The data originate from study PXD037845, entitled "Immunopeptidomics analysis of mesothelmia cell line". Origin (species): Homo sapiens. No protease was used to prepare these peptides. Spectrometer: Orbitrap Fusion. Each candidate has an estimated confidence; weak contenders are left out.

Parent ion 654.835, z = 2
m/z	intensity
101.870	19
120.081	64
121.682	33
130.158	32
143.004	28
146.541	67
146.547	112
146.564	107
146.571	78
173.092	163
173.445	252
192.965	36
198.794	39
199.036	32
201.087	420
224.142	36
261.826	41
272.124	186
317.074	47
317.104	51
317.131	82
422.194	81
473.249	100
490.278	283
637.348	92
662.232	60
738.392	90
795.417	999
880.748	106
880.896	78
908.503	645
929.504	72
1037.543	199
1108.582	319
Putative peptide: AEAELGTFPRAF
Estimated confidence: 99%
Other possibilities: none close
Modified residues: none
Monoisotopic mass: 1307.6510 Da
Backbone bonds with an ion: 7 of 11
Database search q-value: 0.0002
Protein: Biogenesis of lysosome-related organelles complex 1 subunit 4 (BLOC1S4, Q9NUP1)
Residues: 159-170
Taxon: Homo sapiens
Measured neutral mass: 1307.655 Da
Residues the ladder does not order: A1-E2, P9-F12
Marked peaks: y7+ at 795.417; y8+ at 908.503; b2+ at 201.087; y10+ at 1108.582; y4+ at 490.278; y9+ at 1037.543; b3+ at 272.124; a2+ at 173.092; y4-NH3+ at 473.249; y5+ at 637.348; y6+ at 738.392; imm. F at 120.081